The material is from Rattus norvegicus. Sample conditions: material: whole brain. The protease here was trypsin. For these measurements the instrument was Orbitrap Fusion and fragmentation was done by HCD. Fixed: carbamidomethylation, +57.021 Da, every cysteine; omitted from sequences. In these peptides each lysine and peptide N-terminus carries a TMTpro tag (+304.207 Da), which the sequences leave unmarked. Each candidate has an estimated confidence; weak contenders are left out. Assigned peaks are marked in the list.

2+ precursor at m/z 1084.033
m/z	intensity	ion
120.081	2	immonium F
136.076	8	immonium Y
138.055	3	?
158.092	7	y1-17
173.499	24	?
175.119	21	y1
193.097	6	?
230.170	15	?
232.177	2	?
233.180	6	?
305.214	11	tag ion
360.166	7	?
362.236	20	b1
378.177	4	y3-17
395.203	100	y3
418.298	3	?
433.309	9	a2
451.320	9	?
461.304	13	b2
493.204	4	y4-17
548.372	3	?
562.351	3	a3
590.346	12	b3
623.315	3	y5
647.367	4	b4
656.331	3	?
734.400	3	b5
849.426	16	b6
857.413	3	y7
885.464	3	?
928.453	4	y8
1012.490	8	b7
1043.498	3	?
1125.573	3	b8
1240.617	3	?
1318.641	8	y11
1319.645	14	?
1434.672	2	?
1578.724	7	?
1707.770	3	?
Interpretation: GVEGSDYINASFLDGYR, possible, 60%; GVEGSDYINASFIDGYR, possible, 40%
These differ only by I and L, which have the same mass.